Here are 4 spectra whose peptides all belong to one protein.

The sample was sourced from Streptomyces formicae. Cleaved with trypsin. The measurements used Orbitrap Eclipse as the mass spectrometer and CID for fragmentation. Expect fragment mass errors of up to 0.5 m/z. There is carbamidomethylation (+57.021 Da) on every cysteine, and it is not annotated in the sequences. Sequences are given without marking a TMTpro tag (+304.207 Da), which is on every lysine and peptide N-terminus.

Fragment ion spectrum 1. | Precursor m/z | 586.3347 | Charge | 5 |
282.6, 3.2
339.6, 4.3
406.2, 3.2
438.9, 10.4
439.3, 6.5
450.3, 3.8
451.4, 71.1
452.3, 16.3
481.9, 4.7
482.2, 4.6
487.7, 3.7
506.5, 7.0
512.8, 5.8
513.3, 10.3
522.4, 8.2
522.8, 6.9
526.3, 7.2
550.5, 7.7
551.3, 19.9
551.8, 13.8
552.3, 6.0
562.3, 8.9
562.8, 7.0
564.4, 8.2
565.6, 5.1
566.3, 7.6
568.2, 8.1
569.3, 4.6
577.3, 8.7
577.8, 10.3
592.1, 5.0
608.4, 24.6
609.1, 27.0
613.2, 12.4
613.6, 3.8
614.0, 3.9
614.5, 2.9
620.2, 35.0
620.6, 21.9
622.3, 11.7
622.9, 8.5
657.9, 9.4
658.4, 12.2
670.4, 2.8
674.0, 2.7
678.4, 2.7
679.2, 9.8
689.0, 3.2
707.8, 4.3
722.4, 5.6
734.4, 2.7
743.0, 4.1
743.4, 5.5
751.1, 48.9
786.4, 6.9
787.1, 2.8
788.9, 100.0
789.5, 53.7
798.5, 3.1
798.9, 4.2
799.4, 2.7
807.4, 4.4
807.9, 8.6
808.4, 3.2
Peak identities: y1 +K at 451.4, y2 +I at 564.4, y3 +N at 678.4, y9++ at 679.2, y10++ +Q at 743.0, y11++ +E at 807.9, b7++ at 551.8, b8++ +I at 608.4, b9++ +V at 657.9, b17+++ at 751.1, b18+++ +N at 788.9, y1 13C at 452.3
Possible sequences:
#1 RAIEAEQIVEQLLEHGENIK (firm, 99%)

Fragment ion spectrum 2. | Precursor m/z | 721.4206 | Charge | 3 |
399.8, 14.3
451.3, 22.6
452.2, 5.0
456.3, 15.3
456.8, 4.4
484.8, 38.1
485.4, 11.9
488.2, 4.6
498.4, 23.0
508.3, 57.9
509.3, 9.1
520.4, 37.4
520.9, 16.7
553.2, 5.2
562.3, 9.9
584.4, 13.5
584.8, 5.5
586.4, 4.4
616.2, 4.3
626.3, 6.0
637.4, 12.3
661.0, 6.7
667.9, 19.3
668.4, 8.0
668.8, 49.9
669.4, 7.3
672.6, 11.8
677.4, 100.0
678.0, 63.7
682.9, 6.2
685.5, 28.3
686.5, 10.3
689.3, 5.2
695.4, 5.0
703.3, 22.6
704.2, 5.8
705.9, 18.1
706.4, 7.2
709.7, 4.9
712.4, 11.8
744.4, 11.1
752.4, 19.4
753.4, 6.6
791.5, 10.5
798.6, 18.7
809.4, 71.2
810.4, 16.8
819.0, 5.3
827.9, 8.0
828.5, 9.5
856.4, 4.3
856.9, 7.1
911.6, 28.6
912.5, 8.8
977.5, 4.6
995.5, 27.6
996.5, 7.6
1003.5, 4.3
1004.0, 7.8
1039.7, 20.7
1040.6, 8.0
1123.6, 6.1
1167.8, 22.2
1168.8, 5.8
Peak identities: y1 +K at 451.3, y2 +G at 508.3, y3 +E at 637.4, y4 +D at 752.4, y5 +G at 809.4, y6 +W at 995.5, y6++ at 498.4, y7 +Q at 1123.6, y7++ at 562.3, y9++ +GA at 626.3, y10++ +L at 682.9, b3 +PAL at 586.4, b4 +V at 685.5, b5 +L at 798.6, b6 +L at 911.6, b7++ +G at 484.8, b8 +A at 1039.7, b8++ at 520.4, b9 +Q at 1167.8, b9++ at 584.4, b10++ +W at 677.4, b11++ +G at 705.9, b13++ +DE at 828.5, b14++ +G at 856.4, y5-H2O at 791.5, y6-H2O at 977.5, b13-H2O++ at 819.0, b6++ or b2-NH3 at 456.3, y1 13C at 452.2, y2 13C at 509.3, b4 13C at 686.5, y4 13C at 753.4, y5 13C at 810.4, b6 13C at 912.5, y6 13C at 996.5, b8 13C at 1040.6, b9 13C at 1168.8
Possible sequences:
#1 PALVLLGAQWGDEGK (firm, 99%)

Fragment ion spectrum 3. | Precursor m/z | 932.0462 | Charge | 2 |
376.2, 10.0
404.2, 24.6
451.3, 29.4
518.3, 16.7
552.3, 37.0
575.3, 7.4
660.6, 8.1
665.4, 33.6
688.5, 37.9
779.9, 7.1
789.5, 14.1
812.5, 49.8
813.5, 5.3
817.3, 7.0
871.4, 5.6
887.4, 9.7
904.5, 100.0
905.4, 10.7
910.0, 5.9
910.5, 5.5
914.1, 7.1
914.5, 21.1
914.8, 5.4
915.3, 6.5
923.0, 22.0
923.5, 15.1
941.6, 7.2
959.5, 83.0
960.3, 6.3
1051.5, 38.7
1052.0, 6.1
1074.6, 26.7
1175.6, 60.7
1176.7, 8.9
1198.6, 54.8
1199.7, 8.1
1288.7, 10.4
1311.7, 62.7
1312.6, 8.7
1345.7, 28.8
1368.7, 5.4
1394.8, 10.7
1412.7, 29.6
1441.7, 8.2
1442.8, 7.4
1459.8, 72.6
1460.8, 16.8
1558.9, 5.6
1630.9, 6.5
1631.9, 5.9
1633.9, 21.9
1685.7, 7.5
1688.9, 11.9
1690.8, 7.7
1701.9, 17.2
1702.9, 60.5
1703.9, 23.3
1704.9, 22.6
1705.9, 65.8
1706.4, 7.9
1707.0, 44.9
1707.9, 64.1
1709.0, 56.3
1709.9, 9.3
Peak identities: y1 +K at 451.3, y2 +T at 552.3, y3 +L at 665.4, y4 +F at 812.5, y5 +F at 959.5, y6 +D at 1074.6, y7 +T at 1175.6, y8 +L at 1288.7, y9 +G at 1345.7, y10 +N at 1459.8, b1 +V at 404.2, b2 +N at 518.3, b3 +G at 575.3, b4 +L at 688.5, b5 +T at 789.5, b6 +D at 904.5, b7 +F at 1051.5, b8 +F at 1198.6, b9 +L at 1311.7, b10 +T at 1412.7, y5-H2O at 941.6, y10-H2O at 1441.7, b6-NH3 at 887.4, b10-H2O at 1394.8, a1 at 376.2, a4 at 660.6, precursor-H2O++ at 923.0, y4 13C at 813.5, b6 13C at 905.4, y7 13C at 1176.7, b8 13C at 1199.7, b9 13C at 1312.6, y10 13C at 1460.8
Possible sequences:
#1 VNGLTDFFLTK (firm, 99%)

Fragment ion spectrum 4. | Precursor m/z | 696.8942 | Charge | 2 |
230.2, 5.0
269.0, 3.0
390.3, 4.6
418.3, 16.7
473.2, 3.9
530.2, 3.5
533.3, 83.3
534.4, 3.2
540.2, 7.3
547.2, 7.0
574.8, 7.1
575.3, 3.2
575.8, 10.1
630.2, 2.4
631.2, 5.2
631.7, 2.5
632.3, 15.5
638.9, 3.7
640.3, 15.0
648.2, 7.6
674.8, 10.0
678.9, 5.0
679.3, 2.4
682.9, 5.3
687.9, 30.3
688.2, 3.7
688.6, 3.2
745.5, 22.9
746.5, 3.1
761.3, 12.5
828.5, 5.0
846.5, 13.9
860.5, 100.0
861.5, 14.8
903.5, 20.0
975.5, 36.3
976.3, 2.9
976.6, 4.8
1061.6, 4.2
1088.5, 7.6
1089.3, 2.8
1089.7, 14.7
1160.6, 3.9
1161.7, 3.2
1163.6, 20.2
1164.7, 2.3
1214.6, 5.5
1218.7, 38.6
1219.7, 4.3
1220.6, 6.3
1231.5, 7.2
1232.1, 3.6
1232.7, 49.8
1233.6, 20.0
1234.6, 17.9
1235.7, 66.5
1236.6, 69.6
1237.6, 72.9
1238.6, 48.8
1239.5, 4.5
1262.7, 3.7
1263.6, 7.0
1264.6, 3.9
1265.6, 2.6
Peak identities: y4 at 547.2, y5 +T at 648.2, y6 +L at 761.3, y7 +V at 860.5, y8 +D at 975.5, b1 +L at 418.3, b2 +D at 533.3, b3 +V at 632.3, b4 +L at 745.5, b5 +T at 846.5, b6 +G at 903.5, b7 +W at 1089.7, b8 +E at 1218.7, y3-NH3 at 473.2, y4-NH3 at 530.2, y5-H2O at 630.2, y5-NH3 at 631.2, b5-H2O at 828.5, a1 at 390.3, a7 at 1061.6, precursor-H2O++ at 687.9, b2 13C at 534.4, b4 13C at 746.5, y7 13C at 861.5, y8 13C at 976.3, b8 13C at 1219.7
Possible sequences:
#1 LDVLTGWER (firm, 99%)

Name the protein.
Adenylosuccinate synthetase (purA, A0A291QCP7).

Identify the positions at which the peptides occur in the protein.
PALVLLGAQWGDEGK (2-16), RAIEAEQIVEQLLEHGENIK (178-197), VNGLTDFFLTK (320-330), LDVLTGWER (331-339).

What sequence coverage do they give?
Coverage 13% (55/427 residues).